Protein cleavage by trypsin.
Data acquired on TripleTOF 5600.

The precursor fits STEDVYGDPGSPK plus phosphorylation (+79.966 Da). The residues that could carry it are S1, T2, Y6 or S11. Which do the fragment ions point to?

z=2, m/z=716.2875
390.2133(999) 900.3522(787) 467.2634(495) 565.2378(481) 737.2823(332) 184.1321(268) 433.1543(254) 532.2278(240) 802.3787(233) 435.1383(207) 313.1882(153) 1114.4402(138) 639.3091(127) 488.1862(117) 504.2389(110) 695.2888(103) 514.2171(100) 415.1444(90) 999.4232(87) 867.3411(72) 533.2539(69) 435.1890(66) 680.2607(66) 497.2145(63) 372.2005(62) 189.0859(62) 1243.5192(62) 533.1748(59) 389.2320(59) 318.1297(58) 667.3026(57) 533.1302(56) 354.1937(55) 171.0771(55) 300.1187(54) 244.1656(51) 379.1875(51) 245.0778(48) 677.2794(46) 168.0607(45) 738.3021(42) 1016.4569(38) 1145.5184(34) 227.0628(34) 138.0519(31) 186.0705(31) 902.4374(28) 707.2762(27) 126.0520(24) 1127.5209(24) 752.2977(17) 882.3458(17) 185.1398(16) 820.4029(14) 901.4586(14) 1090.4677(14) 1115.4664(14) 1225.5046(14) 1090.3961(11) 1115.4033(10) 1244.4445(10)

Ion evidence (y5 at 565.2378, b6 at 695.2888 and y7 at 737.2823) fits S11, not Y6. The site that agrees with y5 at 565.2378, y7 at 737.2823 and y8 at 900.3522 is S11 and not T2. For y5 at 565.2378, y7 at 737.2823 and y8 at 900.3522, S11 gives a match and placement on S1 gives none. Result: site S11, STEDVYGDPGS[Phospho]PK.

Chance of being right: 0.99
Peak annotations: y8 = 900.3522; y5-H3PO4 = 467.2634; y5 = 565.2378; y7 = 737.2823; b4 = 433.1543; b5 = 532.2278; y8-H3PO4 = 802.3787; y3-H3PO4 = 313.1882; y10 = 1114.4402; y7-H3PO4 = 639.3091; b6 = 695.2888; b5-H2O = 514.2171; b4-H2O = 415.1444; y9 = 999.4232; b8 = 867.3411; DVYG internal = 435.1890; y6 = 680.2607; b2 = 189.0859; b3 = 318.1297; precursor-H3PO4++ = 667.3026; b2-H2O = 171.0771; b3-H2O = 300.1187; y2 = 244.1656; ED internal = 245.0778; b6-H2O = 677.2794; y10-H3PO4 = 1016.4569; y11-H3PO4 = 1145.5184; precursor-H2O++ = 707.2762; b7 = 752.2977; y8-H2O = 882.3458; y9-H3PO4 = 901.4586